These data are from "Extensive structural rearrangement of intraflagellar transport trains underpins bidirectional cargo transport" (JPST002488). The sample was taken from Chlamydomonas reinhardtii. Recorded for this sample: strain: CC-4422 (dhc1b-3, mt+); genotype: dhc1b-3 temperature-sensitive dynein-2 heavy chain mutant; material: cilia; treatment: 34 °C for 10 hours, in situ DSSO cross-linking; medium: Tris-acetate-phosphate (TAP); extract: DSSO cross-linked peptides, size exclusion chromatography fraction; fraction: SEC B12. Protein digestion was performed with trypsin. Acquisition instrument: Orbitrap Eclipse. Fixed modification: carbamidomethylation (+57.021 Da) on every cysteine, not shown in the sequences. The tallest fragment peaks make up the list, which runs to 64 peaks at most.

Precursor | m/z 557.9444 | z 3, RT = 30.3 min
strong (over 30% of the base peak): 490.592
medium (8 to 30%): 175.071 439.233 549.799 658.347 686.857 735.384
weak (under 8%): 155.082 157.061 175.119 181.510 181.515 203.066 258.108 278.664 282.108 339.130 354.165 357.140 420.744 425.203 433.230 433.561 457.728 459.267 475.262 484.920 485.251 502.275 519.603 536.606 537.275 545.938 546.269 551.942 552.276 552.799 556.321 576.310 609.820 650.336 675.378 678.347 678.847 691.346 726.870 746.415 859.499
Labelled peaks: 175.119: y1 +R | 459.267: y5 | 556.321: y6 +P | 278.664: y6++ | 420.744: y8++ +RQ | 502.275: y9++ +Y | 552.799: y10++ +T | 609.820: y11++ +N | 658.347: y12++ +P | 686.857: y13++ +G | 735.384: y14++ +P | 490.592: y14+++ | 519.603: y15+++ +S | 203.066: b2 +DS | 357.140: b4 +PG | 678.347: y13-NH3++ | 726.870: y14-NH3++ | 282.108: b3-H2O | 339.130: b4-H2O | 175.071: a2 | 551.942: prec-H2O+++ | 155.082: internal-PG | 552.276: prec-H2O+++ 13C | 678.847: y13-NH3++ 13C
ID: DSPGPNTYRQPGGIGR (confident)
Formula: C70H110N24O24 | Calculated mass: 1670.8125 Da | Intensity explained: 77% | Bonds covered: 11 of 15 | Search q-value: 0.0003 | Source protein: Uncharacterized protein (CHLRE_06g261900v5, A8HXB8) | Position in protein: 150-165 | Protein's organism: Chlamydomonas reinhardtii